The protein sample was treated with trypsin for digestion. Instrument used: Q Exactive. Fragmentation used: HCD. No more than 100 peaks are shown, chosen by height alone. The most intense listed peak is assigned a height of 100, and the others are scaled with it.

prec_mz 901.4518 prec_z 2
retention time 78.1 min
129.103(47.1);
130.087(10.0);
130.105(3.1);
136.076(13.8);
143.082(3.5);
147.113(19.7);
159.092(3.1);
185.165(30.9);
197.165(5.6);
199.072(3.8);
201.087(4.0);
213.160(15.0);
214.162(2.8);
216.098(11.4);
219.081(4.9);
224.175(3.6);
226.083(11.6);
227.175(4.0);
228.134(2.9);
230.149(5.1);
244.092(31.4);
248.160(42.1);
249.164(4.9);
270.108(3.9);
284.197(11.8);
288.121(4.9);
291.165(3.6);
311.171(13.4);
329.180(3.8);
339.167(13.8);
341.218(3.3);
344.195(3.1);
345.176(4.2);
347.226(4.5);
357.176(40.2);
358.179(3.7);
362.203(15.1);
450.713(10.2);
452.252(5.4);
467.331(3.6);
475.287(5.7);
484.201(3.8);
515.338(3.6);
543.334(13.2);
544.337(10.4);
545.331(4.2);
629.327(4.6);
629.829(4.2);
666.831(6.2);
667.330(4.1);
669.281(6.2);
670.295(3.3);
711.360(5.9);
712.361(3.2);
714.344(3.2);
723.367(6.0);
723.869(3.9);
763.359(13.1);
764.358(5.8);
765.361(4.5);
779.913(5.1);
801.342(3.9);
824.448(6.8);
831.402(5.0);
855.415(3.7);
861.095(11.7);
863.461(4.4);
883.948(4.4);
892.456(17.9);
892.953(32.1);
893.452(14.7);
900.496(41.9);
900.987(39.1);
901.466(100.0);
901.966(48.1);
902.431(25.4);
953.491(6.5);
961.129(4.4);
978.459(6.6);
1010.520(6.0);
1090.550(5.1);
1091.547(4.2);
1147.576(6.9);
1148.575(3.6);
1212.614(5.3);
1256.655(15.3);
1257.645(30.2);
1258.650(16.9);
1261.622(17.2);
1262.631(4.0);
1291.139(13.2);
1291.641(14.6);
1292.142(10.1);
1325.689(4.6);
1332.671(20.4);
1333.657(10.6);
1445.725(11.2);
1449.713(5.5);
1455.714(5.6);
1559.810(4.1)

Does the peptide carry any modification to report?
No, none.

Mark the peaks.
y1 +K	147.113
y2 +T	248.160
y3 +V	347.226
y6 +SNY	711.360
y7 +L	824.448
y8 +E	953.491
y9 +H	1090.550
y10 +G	1147.576
y11 +N	1261.622
y12 +A	1332.671
y12++	666.831
y13 +L	1445.725
y13++	723.367
y14++ +L	779.913
b2 +EN	244.092
b3 +L	357.176
b9	978.459
y1-H2O	129.103
y1-NH3	130.087
y2-H2O	230.149
b2-H2O	226.083
b3-H2O	339.167
b4-H2O	452.252
b8-H2O	831.402
a2	216.098
a3	329.180
precursor-H2O++	892.456
precursor-NH3++	892.953
int. LL	227.175
int. NL	228.134
int. NLL	341.218
immonium Y	136.076
y1-H2O isotope	130.105
y2 isotope	249.164
b3 isotope	358.179
y12++ isotope	667.330
y6 isotope	712.361
y13++ isotope	723.869
precursor-NH3++ isotope	893.452
y9 isotope	1091.547
y10 isotope	1148.575
y11 isotope	1262.631

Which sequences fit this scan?
ENLLANGHELSNYVTK
Match confidence: 90%

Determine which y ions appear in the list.
y1, y2, y3, y6, y7, y8, y9, y10, y11, y12, y13 and y14.

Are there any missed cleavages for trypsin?
No missed sites.